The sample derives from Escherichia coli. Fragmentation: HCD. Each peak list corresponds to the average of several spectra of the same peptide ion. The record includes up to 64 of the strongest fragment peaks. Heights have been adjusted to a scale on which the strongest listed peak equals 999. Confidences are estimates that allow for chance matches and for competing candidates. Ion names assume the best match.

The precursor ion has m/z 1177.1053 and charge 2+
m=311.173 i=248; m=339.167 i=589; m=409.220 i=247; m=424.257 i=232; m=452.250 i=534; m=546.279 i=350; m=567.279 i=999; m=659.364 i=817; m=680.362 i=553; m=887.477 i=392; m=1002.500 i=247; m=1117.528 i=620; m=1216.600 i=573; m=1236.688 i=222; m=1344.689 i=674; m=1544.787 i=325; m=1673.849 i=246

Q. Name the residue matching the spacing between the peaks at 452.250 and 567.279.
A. It works out to 115.029, which fits aspartate (D) (residue mass 115.027).

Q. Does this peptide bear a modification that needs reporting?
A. Yes. Modification entry: cyclisation to pyroglutamate on Q1.

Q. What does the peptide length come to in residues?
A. Number of residues: 20.

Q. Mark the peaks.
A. 311.173 -> a3, 339.167 -> b3, 409.220 -> y3, 424.257 -> a4, 452.250 -> b4, 546.279 -> y4, 567.279 -> b5, 659.364 -> y5, 680.362 -> b6, 887.477 -> y7, 1002.500 -> y8, 1117.528 -> y9, 1216.600 -> y10, 1236.688 -> b11, 1344.689 -> y11, 1673.849 -> y14

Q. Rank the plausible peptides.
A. Q[Gln->pyro-Glu]NLLDIESLKVDDLDIHAYR 99%

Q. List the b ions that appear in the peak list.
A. b3, b4, b5, b6 and b11.

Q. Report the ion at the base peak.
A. That peak, m/z 567.279, is b5: the first 5 residues (QNLLD), charge 1+.

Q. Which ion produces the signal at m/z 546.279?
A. Ion y4 is the peak at m/z 546.279: the last 4 residues (HAYR), charge 1+.